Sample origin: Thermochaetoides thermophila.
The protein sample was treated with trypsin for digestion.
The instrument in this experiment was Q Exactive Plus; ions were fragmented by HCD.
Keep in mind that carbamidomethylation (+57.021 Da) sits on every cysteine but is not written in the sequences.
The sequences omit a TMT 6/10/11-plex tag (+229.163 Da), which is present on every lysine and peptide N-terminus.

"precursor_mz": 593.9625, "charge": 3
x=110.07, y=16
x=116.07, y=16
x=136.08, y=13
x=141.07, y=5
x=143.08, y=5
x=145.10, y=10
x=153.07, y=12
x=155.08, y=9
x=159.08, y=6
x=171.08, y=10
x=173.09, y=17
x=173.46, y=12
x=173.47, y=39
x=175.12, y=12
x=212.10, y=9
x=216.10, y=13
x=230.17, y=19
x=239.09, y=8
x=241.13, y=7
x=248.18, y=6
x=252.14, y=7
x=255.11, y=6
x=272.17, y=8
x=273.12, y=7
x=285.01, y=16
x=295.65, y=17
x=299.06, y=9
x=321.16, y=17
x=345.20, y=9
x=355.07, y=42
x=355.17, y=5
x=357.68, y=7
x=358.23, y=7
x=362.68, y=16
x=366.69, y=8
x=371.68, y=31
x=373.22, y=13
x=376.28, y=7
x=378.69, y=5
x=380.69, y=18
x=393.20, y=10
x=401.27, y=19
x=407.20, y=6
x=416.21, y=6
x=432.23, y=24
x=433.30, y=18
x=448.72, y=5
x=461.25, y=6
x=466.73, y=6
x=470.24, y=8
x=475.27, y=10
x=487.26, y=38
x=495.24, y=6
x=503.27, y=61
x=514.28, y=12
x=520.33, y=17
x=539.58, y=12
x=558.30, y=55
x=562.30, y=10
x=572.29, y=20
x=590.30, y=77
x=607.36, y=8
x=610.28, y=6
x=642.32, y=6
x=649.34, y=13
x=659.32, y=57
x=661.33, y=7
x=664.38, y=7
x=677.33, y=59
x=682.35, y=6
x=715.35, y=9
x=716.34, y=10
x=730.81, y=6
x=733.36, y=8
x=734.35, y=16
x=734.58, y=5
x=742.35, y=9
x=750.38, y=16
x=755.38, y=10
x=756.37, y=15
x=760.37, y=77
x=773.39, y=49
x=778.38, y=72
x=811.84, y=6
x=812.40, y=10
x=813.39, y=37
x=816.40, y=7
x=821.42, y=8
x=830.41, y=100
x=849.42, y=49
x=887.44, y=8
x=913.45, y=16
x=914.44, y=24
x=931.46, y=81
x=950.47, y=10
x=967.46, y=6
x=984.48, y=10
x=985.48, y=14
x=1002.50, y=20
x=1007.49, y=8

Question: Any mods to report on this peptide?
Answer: The answer is no.

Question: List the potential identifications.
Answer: DSASSTATGNTANTRP (0.99)

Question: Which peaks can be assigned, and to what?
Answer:
* 116.07 = y1
* 141.07 = internal-SA-H2O
* 145.10 = internal-TA-CO
* 155.08 = internal-TA-H2O
* 159.08 = internal-SA
* 173.09 = internal-TA
* 216.10 = internal-NT
* 230.17 = cleaved tag
* 255.11 = internal-TGN-H2O
* 272.17 = y2
* 273.12 = internal-TGN
* 345.20 = b1
* 373.22 = y3
* 378.69 = y7-NH3^2
* 407.20 = y8-NH3^2
* 432.23 = b2
* 470.24 = y4-NH3
* 475.27 = a3
* 487.26 = y4
* 503.27 = b3
* 558.30 = y5
* 562.30 = a4
* 572.29 = b4-H2O
* 590.30 = b4
* 642.32 = y6-NH3
* 649.34 = a5
* 659.32 = b5-H2O
* 677.33 = b5
* 750.38 = a6
* 755.38 = y7-H2O
* 756.37 = y7-NH3
* 760.37 = b6-H2O
* 773.39 = y7
* 778.38 = b6
* 812.40 = y8-H2O
* 813.39 = y8-NH3
* 821.42 = a7
* 830.41 = y8
* 849.42 = b7
* 913.45 = y9-H2O
* 914.44 = y9-NH3
* 931.46 = y9
* 950.47 = b8
* 984.48 = y10-H2O
* 985.48 = y10-NH3
* 1002.50 = y10
* 1007.49 = b9

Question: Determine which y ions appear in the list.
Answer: y1, y2, y3, y4, y5, y7, y8, y9 and y10.

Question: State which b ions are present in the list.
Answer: b1, b2, b3, b4, b5, b6, b7, b8 and b9.